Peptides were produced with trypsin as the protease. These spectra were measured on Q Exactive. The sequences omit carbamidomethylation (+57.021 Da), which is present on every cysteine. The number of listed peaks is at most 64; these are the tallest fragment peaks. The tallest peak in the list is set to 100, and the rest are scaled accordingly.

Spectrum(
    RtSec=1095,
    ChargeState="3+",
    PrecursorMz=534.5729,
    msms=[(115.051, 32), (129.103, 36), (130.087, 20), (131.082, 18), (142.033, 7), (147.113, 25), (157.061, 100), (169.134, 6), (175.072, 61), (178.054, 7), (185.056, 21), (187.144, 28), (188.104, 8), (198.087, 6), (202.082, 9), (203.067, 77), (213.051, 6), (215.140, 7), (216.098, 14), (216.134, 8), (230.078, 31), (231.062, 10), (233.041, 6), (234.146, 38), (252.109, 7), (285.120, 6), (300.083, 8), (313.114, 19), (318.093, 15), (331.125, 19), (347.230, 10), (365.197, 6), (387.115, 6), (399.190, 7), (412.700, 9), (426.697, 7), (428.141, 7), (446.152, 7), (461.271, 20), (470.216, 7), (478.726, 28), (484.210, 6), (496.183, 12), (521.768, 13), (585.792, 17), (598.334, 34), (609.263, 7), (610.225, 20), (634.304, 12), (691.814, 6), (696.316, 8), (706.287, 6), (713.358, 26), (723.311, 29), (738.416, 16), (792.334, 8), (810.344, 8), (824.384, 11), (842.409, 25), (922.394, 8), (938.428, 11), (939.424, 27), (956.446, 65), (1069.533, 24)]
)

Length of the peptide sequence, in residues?
It has 14 residues.

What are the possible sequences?
SDDNTLNEDHNLSK, probability 99%

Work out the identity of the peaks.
[(203.067, "b2"), (956.446, "y8"), (175.072, "a2"), (234.146, "y2"), (129.103, "y1-H2O"), (598.334, "y5"), (230.078, "internal DN"), (478.726, "y8²⁺"), (187.144, "internal TL-CO"), (939.424, "y8-NH3"), (713.358, "y6"), (147.113, "y1"), (842.409, "y7"), (1069.533, "y9"), (185.056, "b2-H2O"), (130.087, "y1-NH3"), (461.271, "y4"), (331.125, "internal DNT"), (313.114, "internal DNT-H2O"), (585.792, "y10²⁺"), (318.093, "b3"), (216.098, "internal NT"), (634.304, "y11-NH3²⁺"), (496.183, "internal NEDH"), (824.384, "y7-H2O"), (938.428, "y8-H2O"), (231.062, "internal DD"), (347.230, "y3"), (412.700, "y7-H2O²⁺"), (202.082, "internal DN-CO"), (300.083, "b3-H2O"), (216.134, "y2-H2O"), (188.104, "internal NT-CO"), (470.216, "y8-NH3²⁺"), (446.152, "internal DDNT"), (215.140, "internal TL"), (252.109, "internal HN"), (691.814, "y12-NH3²⁺"), (198.087, "internal NT-H2O"), (365.197, "internal HNL")]

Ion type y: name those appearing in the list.
y1, y2, y3, y4, y5, y6, y7, y8, y9 and y10.

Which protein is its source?
Methyltransferase (FUG_LOCUS397548, A0A679NW68, Gibberella zeae), residues 198 to 211.